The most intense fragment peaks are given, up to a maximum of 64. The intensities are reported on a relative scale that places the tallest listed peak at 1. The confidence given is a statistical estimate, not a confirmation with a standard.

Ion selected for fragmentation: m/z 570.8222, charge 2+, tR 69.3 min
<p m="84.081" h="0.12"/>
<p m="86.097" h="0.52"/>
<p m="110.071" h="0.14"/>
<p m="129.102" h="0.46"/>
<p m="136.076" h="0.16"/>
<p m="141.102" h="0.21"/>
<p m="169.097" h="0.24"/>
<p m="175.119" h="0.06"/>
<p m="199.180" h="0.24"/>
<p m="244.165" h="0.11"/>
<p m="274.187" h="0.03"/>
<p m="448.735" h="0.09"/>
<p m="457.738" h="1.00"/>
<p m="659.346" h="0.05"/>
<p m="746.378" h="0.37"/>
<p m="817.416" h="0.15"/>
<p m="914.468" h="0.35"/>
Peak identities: imm(L/I) 86.097; internal-PA-CO 141.102; internal-PA 169.097; y1 175.119; a2 199.180; y2 274.187; y9-H2O++ 448.735; y9++ 457.738; y6 659.346; y7 746.378; y8 817.416; y9 914.468
Top hit: LLPASGQAEVR (prob. 99%)
Mods: none; Formula: C49H85N15O16; Matched intensity: 77%; Bond coverage: 6 of 10; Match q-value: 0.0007; Protein match: M61 glycyl aminopeptidase (PP_4586, Q88E80); Location: 30-40

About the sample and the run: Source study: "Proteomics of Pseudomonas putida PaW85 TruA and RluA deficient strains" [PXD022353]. Material from Pseudomonas putida KT2440 was analysed. Recorded for this sample: strain: PaW85 (KT2440 isogenic); material: whole cells; genotype: truA deletion; medium: M9 glucose + casamino acids; time: mid-log phase. The digesting enzyme was trypsin. Source instrument: LTQ Orbitrap XL.